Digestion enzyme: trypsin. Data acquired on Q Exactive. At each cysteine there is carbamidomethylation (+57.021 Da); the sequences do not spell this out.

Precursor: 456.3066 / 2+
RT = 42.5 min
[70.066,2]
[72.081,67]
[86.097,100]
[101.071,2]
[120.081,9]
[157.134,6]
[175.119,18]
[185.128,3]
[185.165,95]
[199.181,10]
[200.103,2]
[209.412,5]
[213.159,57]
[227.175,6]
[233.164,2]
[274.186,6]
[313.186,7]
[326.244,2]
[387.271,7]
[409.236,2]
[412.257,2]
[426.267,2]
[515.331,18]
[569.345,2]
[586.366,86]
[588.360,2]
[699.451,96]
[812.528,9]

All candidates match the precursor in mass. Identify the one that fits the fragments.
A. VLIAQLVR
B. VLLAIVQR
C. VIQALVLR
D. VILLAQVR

Answer: A (VLIAQLVR). b and y ions matched to peaks: 9 for A, 7 for B, 6 for C and 7 for D.

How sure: 0.99
Peak assignments: {"y(1)": 175.119, "y(2)": 274.186, "y(3)": 387.271, "y(4)": 515.331, "y(5)": 586.366, "y(6)": 699.451, "y(7)": 812.528, "b(2)": 213.159, "b(3)": 326.244, "y(5)-NH3": 569.345, "a(2)": 185.165, "int IA-CO": 157.134, "int IA": 185.128, "int LI-CO": 199.181, "int AQ": 200.103, "int LI": 227.175, "int IAQ": 313.186, "int AQLV": 412.257, "Imm-V": 72.081, "Imm-L/I": 86.097, "Imm-Q": 101.071}